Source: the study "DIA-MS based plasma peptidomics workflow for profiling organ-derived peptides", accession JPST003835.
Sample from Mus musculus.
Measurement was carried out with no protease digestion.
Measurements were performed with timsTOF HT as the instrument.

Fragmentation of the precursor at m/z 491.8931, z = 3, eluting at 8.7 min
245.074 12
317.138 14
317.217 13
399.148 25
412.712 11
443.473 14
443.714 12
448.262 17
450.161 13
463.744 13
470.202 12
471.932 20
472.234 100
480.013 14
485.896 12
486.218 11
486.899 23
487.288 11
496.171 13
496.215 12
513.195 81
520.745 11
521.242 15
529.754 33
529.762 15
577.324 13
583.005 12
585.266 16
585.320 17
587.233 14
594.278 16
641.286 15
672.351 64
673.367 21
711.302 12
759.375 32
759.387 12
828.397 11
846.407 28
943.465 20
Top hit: QSAEDPSSSHMGIK - near certain, 99%
Chemical formula: C59H96N18O24S | Calculated monoisotopic mass: 1472.6566 Da | Mass error: +0.6 ppm | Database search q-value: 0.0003 | Source protein: Seminal vesicle secretory protein 5 (Svs5, P30933) | Measured neutral mass: 1472.657 Da
Peaks accounted for: 472.234 y9++, 513.195 b5-H2O, 672.351 y6, 529.754 y10++, 846.407 y8, 399.148 b4-NH3, 943.465 y9, 448.262 y4, 585.320 y5, 594.278 y11++, 585.266 y11-H2O++, 521.242 y10-NH3++, 317.217 y3, 485.896 parent-H2O+++, 496.215 internal PSSSH, 759.387 y7, 486.218 parent-NH3+++, 520.745 y10-H2O++, 828.397 y8-H2O